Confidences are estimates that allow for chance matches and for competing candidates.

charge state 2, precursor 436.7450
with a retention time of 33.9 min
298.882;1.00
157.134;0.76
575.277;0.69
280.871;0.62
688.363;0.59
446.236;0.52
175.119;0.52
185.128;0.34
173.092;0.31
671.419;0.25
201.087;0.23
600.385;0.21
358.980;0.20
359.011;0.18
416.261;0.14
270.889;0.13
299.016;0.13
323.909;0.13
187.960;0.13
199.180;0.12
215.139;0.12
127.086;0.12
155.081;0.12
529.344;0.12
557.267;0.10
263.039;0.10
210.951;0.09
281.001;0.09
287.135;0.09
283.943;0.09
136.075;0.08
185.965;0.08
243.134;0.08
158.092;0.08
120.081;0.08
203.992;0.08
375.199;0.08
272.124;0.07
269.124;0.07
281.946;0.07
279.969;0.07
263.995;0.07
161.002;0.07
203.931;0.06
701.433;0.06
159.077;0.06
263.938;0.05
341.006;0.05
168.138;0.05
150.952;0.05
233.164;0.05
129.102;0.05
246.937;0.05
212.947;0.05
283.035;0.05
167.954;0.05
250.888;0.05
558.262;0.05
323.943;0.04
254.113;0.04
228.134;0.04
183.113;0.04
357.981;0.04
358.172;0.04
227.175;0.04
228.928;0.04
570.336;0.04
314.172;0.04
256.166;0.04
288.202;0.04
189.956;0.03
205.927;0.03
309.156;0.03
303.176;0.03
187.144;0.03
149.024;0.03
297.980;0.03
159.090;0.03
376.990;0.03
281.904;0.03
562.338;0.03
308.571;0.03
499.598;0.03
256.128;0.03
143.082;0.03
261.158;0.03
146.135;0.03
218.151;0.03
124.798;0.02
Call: ALIEAAER
Certainty: almost certain, 98%
Modifications: none
Elemental formula: C37H65N11O13
Calculated mass: 871.4763 Da
Explained intensity: 36%
Observed mass: 871.475 Da
Residues whose order the peaks leave open: A1-L2, A6-E7
Annotated peaks: 157.134 (a2), 158.092 (y1-NH3), 175.119 (y1), 185.128 (b2), 254.113 (internal EAA-H2O), 272.124 (internal EAA), 287.135 (y2-NH3), 314.172 (internal IEA), 358.172 (y3-NH3), 375.199 (y3), 446.236 (y4), 557.267 (y5-H2O), 575.277 (y5), 688.363 (y6)

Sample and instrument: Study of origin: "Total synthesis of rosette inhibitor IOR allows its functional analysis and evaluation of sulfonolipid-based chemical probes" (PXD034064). Enzyme used for proteolysis: trypsin.